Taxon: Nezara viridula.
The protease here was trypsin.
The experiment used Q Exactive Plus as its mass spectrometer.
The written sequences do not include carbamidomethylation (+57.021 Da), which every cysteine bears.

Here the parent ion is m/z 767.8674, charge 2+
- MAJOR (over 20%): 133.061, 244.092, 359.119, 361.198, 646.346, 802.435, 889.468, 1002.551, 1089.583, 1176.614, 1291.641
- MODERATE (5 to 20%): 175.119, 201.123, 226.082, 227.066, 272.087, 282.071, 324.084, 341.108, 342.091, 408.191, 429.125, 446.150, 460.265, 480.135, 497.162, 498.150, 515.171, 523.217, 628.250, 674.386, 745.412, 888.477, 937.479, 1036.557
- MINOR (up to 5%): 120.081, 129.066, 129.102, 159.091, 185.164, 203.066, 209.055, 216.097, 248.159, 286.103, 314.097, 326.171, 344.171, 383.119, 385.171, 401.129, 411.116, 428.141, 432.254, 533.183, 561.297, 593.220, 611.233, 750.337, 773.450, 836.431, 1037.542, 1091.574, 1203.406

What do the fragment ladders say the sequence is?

The precursor ion at m/z 767.8674 carries charge 2+, so its neutral mass is 1533.720 Da.

y series, reading in from the C-terminus, initial value water plus a proton (19.018):
y1 175.119: +156.101 = R
y2 361.198: +186.079 = W
y3 460.265: +99.067 = V
y4 646.346: +186.081 = W
y5 745.412: +99.066 = V
y6 802.435: +57.023 = G
y7 889.468: +87.033 = S
y8 1002.551: +113.083 = L/I
y9 1089.583: +87.032 = S
y10 1176.614: +87.031 = S
y11 1291.641: +115.027 = D
Whole peptide (MH+) minus the last y ion: 243.09 = possibly D + Q, or E + N, or G + W (order not shown)

b series | from N-terminus | start H+ (1.007):
b2 244.092: +243.085 = possibly D + Q, or E + N, or G + W (order not shown)
b3 359.119: +115.027 = D
b4 446.150: +87.031 = S
b5 533.183: +87.033 = S

Result: (243.085 Da)DSSLSGVWVWR, incomplete where a mass is shown. L = Leu or Ile.

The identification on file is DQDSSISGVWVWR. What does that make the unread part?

Gap 243.085 -> DQ (243.086)
Total: 1533.721 Da calculated, 1533.720 Da from the precursor.

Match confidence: 99%
Interpreted peaks:
175.12 → y1+
361.20 → y2+
460.27 → y3+
646.35 → y4+
745.41 → y5+
802.44 → y6+
889.47 → y7+
1002.55 → y8+
1089.58 → y9+
1176.61 → y10+
1291.64 → y11+
244.09 → b2+
359.12 → b3+
446.15 → b4+
533.18 → b5+
344.17 → y2-NH3+
226.08 → b2-H2O+
227.07 → b2-NH3+
341.11 → b3-H2O+
342.09 → b3-NH3+
428.14 → b4-H2O+
429.13 → b4-NH3+
515.17 → b5-H2O+
216.10 → a2+
201.12 → SI internal
203.07 → DS internal
159.09 → imm(W)